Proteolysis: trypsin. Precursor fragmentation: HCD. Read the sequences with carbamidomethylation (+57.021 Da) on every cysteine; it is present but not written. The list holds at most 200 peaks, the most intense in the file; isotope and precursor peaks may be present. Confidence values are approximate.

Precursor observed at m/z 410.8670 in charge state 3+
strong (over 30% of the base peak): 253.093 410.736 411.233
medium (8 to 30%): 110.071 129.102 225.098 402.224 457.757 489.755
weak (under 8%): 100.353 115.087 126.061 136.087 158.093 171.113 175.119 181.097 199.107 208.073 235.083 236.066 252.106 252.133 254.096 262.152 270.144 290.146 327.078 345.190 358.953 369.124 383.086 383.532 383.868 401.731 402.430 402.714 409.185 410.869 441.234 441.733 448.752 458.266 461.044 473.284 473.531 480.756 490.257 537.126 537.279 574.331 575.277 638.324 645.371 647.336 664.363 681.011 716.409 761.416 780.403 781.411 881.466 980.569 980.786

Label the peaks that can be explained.
175.12: y1 +R, 262.15: y2 +S, 409.19: y3 +M(+15.99), 537.28: y4 +K, 638.32: y5 +T, 780.40: y7 +AA, 881.47: y8 +T, 441.23: y8(2+), 489.76: y9(2+) +P, 253.09: b2 +DH, 158.09: y1-NH3, 345.19: y3-CH4SO, 473.28: y4-CH4SO, 574.33: y5-CH4SO, 645.37: y6-CH4SO, 716.41: y7-CH4SO, 457.76: y9-CH4SO(2+), 480.76: y9-H2O(2+), 235.08: b2-H2O, 225.10: a2, 410.87: precursor(3+), 171.11: int(PT-CO), 181.10: int(PT-H2O), 199.11: int(PT), 252.13: int(PTA-H2O), 270.14: int(PTA), 110.07: imm. H, 254.10: b2 13C, 441.73: y8(2+) 13C, 490.26: y9(2+) 13C, 781.41: y7 13C

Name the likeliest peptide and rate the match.
1) DHPTAATKM(+15.99)SR, high, 99%